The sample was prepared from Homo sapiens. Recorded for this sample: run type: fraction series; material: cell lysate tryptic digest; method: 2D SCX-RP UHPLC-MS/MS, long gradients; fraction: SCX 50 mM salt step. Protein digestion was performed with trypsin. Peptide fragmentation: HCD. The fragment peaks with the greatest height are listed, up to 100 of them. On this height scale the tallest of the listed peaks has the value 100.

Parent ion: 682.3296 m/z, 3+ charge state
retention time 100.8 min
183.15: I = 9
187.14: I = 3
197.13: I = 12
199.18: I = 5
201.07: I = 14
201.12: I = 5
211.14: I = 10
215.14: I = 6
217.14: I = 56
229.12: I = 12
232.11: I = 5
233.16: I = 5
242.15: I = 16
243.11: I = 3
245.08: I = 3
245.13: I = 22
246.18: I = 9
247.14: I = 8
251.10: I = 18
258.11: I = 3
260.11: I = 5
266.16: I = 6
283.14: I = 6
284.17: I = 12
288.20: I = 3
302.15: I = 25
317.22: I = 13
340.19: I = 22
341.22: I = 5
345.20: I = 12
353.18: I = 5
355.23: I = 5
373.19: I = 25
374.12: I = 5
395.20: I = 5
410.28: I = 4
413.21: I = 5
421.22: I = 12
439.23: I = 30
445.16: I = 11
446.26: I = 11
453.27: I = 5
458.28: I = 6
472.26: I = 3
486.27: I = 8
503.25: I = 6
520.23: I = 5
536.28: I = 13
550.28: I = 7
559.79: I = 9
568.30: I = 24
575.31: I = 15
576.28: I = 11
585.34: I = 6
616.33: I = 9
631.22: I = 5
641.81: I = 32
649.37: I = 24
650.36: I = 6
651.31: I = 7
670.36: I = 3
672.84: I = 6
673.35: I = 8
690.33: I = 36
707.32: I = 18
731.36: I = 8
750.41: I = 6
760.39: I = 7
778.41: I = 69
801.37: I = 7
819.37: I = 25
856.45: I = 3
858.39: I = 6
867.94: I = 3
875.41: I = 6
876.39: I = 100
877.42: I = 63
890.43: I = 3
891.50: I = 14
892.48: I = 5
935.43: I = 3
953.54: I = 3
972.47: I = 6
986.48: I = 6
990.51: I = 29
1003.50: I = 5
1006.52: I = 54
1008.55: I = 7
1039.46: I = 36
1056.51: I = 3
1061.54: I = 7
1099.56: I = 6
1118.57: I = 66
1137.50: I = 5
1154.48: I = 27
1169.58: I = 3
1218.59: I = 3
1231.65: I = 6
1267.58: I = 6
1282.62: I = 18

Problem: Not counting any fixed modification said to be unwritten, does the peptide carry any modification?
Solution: Yes. The peptide carries the following: deamidation on Q11.

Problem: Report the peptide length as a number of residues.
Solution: 17 residues.

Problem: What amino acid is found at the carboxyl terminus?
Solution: Residue: lysine (K).

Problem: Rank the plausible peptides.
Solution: {"KFYPLEIDYGQ[+0.9840]DEEAVK": "very high"}

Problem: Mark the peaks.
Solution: y8 = 876.39, b6 = 778.41, b8 = 1006.52, y9 = 1039.46, y6 = 690.33, b3 = 439.23, y10 = 1154.48, y7 = 819.37, b5 = 649.37, int PLEID = 568.30, int PLE = 340.19, y5 = 575.31, b7 = 891.50, b4 = 536.28, y3 = 317.22, b3-H2O = 421.22, y4 = 446.26, int DEEA = 445.16, y2 = 246.18, int PLEIDY = 731.36, y7-H2O = 801.37, y11 = 1267.58, y8-H2O = 858.39, int YPLE = 503.25, int Q[+0.9840]DE = 374.12, y9++ = 520.23, int PLEI = 453.27, b9 = 1169.58
Further peaks fit a co-eluting peptide: MLGALVAMYEHK (2+), giving b2 = 245.13, y2 = 284.17, b3 = 302.15, b4 = 373.19, y3 = 413.21, b5 = 486.27, b6 = 585.34, y5 = 707.32, y8 = 990.51, y9 = 1061.54, y10 = 1118.57, y11 = 1231.65